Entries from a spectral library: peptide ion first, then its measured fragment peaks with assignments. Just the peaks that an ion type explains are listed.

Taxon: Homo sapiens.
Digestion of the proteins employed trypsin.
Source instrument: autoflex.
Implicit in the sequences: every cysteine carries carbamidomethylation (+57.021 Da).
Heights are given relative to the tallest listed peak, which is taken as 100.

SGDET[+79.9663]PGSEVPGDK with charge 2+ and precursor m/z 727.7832
389.128	12	b_4
416.212	100	y_4
443.218	4	y_9++
470.222	4	internal-PGSEV
472.165	28	b_5-H3PO4
484.735	5	y_10-H3PO4++
485.237	6	y_10-H3PO4++ isotope
515.277	9	y_5
549.257	9	y_11-H3PO4++
569.223	5	b_6-H3PO4
570.144	12	b_5
598.244	3	y_11++
626.233	3	b_7-H3PO4
655.759	4	y_12++
678.796	66	p-H3PO4++
679.299	69	p-H3PO4++ isotope
713.276	4	b_8-H3PO4
718.777	10	p-H2O++
724.211	6	b_7
731.350	9	y_7
788.370	6	y_8
811.250	5	b_8
842.300	4	b_9-H3PO4
885.426	74	y_9
922.284	7	b_9-H2O
940.289	11	b_9
941.384	33	b_10-H3PO4
968.461	14	y_10-H3PO4
1021.344	7	b_10-H2O
1022.348	8	b_10-H2O isotope
1039.356	43	b_10
1066.436	3	y_10
1067.442	4	y_10 isotope
Reliability: secure

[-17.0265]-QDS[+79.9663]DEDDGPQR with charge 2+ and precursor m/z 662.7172
400.227	35	y_3
411.113	67	b_4-H3PO4
440.226	9	y_4-NH3
457.250	85	y_4
509.091	17	b_4
540.155	54	b_5-H3PO4
554.261	6	y_5-H2O
572.277	75	y_5
613.733	9	p-H3PO4++
655.184	15	b_6-H3PO4
669.297	28	y_6-H2O
687.302	100	y_6
753.158	6	b_6
770.212	13	b_7-H3PO4
798.333	32	y_7-H2O
799.324	7	y_7-NH3
816.342	34	y_7
Reliability: secure

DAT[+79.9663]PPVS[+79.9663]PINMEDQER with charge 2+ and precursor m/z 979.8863
368.080	6	b_3
461.177	4	internal-PPVS[+79.9663]
492.183	11	internal-S[+79.9663]PIN
547.245	6	y_4
563.280	10	b_6-H3PO4
633.261	5	a_6
661.258	4	b_6
676.288	4	y_5
698.825	4	y_12-H3PO4++
730.279	12	b_7-H3PO4
747.353	35	y_13-H3PO4++
747.818	6	y_12++
787.334	4	y_13-H2O++
787.831	6	y_13-NH3++
796.342	100	y_13++
807.330	12	y_6
837.857	40	y_14-H3PO4++
921.366	21	y_7
930.892	27	p-H3PO4++
1131.506	19	y_9
Reliability: secure